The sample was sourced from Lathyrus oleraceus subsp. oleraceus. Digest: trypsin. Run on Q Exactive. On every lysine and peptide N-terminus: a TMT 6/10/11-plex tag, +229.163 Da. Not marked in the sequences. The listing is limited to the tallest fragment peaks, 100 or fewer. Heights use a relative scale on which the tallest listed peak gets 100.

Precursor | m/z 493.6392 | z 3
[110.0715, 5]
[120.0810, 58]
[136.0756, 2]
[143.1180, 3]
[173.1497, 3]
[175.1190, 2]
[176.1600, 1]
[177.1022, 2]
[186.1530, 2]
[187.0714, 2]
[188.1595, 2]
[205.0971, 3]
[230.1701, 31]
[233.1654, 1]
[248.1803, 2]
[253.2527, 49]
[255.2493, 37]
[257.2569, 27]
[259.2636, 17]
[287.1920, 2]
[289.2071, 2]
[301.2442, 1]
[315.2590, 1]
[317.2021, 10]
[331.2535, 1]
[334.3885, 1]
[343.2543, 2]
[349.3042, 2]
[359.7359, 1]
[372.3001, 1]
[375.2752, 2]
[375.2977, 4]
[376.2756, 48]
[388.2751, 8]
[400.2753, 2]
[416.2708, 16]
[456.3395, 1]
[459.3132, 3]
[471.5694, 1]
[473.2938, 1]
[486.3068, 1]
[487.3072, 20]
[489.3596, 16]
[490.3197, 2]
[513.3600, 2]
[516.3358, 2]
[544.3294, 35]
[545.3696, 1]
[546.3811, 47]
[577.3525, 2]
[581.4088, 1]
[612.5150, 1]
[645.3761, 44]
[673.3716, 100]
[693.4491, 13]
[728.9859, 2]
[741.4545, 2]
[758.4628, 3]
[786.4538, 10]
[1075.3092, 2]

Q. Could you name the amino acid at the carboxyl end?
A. Lysine, symbol K.

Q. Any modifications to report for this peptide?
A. No, nothing to report.

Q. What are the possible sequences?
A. SVAGEIFGLK
Reliability: almost certain, 99%

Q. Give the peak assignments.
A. 376.2756 y1, 489.3596 y2, 546.3811 y3, 693.4491 y4, 317.2021 b1, 416.2708 b2, 487.3072 b3, 544.3294 b4, 673.3716 b5, 786.4538 b6, 289.2071 a1, 388.2751 a2, 459.3132 a3, 516.3358 a4, 645.3761 a5, 758.4628 a6, 177.1022 internal-FG-CO, 187.0714 internal-GE, 205.0971 internal-FG, 120.0810 Imm-F, 230.1701 intact tag

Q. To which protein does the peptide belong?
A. GS catalytic domain-containing protein (KIW84_062061, A0A9D4W6A2, Pisum sativum), residues 161 to 170.